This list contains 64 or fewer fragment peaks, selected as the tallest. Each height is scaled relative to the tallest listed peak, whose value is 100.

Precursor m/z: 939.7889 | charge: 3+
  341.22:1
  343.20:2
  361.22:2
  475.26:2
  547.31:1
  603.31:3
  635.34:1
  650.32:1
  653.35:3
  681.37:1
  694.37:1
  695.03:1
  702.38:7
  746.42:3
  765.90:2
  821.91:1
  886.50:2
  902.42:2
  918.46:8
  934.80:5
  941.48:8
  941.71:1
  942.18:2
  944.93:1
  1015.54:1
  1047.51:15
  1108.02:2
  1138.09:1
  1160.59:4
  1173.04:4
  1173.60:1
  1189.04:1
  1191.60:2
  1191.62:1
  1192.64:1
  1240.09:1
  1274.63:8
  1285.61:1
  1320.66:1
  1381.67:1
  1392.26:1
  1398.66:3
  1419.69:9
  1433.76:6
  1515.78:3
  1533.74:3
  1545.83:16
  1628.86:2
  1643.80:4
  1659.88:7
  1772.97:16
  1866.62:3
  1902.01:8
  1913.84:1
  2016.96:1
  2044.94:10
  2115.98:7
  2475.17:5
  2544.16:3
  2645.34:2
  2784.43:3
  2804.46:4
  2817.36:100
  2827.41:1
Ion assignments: no assignments
Best match: unassigned
Measured neutral mass: 2816.345 Da

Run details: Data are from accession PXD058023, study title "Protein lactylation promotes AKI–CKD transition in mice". Sample organism: Mus musculus. Sample details: material: kidney. The proteins had been digested by trypsin. The instrument used was timsTOF Pro. Multiply charged fragments may be listed at their singly charged m/z, since the data were charge-deconvoluted.